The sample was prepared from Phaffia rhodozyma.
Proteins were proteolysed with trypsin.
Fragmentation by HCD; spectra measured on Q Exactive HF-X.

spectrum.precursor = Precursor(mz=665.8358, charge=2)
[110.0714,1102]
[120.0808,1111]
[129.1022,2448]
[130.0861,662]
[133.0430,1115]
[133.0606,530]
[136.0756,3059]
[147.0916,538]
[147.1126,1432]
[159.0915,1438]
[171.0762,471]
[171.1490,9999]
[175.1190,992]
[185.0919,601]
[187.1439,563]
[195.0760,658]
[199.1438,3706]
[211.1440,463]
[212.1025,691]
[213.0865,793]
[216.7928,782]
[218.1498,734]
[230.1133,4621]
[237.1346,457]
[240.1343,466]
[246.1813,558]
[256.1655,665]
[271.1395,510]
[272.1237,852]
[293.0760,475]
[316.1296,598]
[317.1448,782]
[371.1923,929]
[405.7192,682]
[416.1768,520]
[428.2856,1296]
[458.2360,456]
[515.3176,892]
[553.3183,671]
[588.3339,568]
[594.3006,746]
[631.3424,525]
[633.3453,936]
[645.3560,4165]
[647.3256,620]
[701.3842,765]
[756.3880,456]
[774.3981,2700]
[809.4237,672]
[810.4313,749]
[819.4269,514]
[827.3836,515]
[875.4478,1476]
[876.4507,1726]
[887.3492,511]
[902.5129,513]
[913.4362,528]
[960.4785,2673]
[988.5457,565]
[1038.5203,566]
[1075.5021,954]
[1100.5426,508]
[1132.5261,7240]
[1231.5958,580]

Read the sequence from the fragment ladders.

Precursor record: m/z 665.8358 | charge 2+ | neutral mass 1329.657 Da.

y series, C-terminal end first, starting from the mass of water plus a proton (19.018):
y1 147.1126: +128.0948 = K
y2 246.1813: +99.0687 = V
y(n) 588.3339: +342.1526 = a gap that this step does not resolve
y(n) 645.3560: +57.0221 = G
y(n) 774.3981: +129.0421 = E
y(n) 960.4785: +186.0804 = W
y(n) 1075.5021: +115.0236 = D
y(n) 1132.5261: +57.0240 = G
y(n) 1231.5958: +99.0697 = V
From the final y ion to the whole peptide (MH+): 99.07 = V

Series: b; read from: N-terminus; start: a proton (1.007):
b2 199.1438: +198.1365 = possibly V + V
b3 256.1655: +57.0217 = G
b4 371.1923: +115.0268 = D

Partial sequence: VVGDWEG(342.1526 Da)VK.

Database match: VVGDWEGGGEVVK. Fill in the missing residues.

342.1526: GGEV, 342.154 by calculation
Whole peptide: calculated 1329.656 Da, measured 1329.657.

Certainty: firm, 99%
Annotation: y1 at 147.1126, y2 at 246.1813, y6 at 588.3339, y7 at 645.3560, y8 at 774.3981, y9 at 960.4785, y10 at 1075.5021, y11 at 1132.5261, y12 at 1231.5958, b2 at 199.1438, b3 at 256.1655, b4 at 371.1923, y1-H2O at 129.1022, y1-NH3 at 130.0861, y8-H2O at 756.3880, a2 at 171.1490, internal-VGD at 272.1237, internal-WE at 316.1296, imm W at 159.0915
Likely interfering peptide: GIHNTAYSC(cam)LGSTDSPLAK, 3+, precursor 664.66. Ions: y2 at 218.1498, y4 at 428.2856, y5 at 515.3176, b6 at 594.3006, y9 at 875.4478